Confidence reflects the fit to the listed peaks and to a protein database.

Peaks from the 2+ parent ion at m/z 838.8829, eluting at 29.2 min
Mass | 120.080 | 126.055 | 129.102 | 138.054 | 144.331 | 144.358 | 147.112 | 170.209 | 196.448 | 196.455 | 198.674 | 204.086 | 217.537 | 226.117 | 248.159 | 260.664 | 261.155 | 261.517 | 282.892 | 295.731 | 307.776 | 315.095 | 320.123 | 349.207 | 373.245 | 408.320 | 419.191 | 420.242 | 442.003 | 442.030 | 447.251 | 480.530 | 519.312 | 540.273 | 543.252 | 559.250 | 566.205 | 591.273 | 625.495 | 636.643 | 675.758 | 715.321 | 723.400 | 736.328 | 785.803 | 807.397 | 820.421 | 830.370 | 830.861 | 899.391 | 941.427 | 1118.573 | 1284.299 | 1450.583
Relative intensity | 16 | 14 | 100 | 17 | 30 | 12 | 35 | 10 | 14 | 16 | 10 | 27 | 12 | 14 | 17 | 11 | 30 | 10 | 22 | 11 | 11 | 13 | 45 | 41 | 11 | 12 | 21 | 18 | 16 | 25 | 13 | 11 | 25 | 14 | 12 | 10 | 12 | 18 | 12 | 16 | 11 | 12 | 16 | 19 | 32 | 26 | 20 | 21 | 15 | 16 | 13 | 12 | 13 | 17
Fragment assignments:
ion	m/z
y1	147.112
y2	261.155
y4	447.251
y6	736.328
y7	899.391
b8	941.427
y1-H2O	129.102
precursor-NH3(2+)	830.370
Sequence: KVDSGQYYC[Carbamidomethyl]ESVNK [fairly high]
Mods: carbamidomethylation on C9
Formula: C71H109N19O26S
Error: +0.0 ppm
Share of listed intensity explained: 24%
Bond coverage: 5 of 13
Measured neutral mass: 1675.751 Da

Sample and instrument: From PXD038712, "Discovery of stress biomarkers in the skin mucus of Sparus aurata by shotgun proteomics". Sample from Sparus aurata. Recorded for this sample: material: skin mucus; treatment: hypoxia. The digesting enzyme was trypsin. Which instrument? Q Exactive.